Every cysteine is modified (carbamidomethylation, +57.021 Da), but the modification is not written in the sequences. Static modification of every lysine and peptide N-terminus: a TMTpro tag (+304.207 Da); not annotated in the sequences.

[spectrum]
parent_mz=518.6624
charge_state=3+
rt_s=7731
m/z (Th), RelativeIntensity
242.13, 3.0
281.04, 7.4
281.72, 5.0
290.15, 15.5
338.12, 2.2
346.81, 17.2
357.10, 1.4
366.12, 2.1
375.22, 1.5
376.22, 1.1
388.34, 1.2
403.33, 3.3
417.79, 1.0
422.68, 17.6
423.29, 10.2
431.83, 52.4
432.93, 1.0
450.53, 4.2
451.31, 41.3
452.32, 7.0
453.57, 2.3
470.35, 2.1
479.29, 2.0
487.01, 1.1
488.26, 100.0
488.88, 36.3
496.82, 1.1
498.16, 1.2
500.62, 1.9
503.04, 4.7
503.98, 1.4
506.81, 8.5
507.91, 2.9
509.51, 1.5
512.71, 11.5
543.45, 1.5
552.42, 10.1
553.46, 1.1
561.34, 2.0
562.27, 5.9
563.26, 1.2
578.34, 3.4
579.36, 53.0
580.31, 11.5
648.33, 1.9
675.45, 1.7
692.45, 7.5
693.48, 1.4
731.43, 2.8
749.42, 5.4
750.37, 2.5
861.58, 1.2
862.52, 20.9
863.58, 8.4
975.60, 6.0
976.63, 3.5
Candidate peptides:
* ELTTLLQK, probability 0.98
Mods: only the fixed ones
Formula: C58[13C]14H126N12[15N]4O20
Monoisotopic mass: 1552.9685 Da
Matched intensity: 75%
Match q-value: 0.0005
From protein: SUN domain-containing protein 1 (SUN1, O94901)
Measured neutral mass: 1552.965 Da
Ion assignments: 451.31 [y1], 579.36 [y2], 290.15 [y2(2+)], 692.45 [y3], 346.81 [y3(2+)], 403.33 [y4(2+)], 749.42 [b4], 862.52 [b5], 431.83 [b5(2+)], 975.60 [b6], 488.26 [b6(2+)], 562.27 [y2-NH3], 731.43 [b4-H2O], 422.68 [b5-H2O(2+)], 512.71 [precursor-H2O(3+)], 452.32 [y1 isotope], 563.26 [y2-NH3 isotope], 580.31 [y2 isotope], 693.48 [y3 isotope], 750.37 [b4 isotope], 863.58 [b5 isotope], 976.63 [b6 isotope]

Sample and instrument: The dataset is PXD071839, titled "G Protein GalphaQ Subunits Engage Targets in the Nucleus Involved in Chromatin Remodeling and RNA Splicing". The sample is from Homo sapiens. Sample conditions: strain: HEK293A; material: cells; extract: streptavidin pulldown of biotinylated proteins; multiplexed conditions: Galphaq(Q209L)-TurboID, Galphaq(wild type)-TurboID, TurboID-CaaX control. The proteins were cleaved with trypsin. Acquired on Orbitrap Fusion with CID. Fragment tolerance: 0.5 m/z.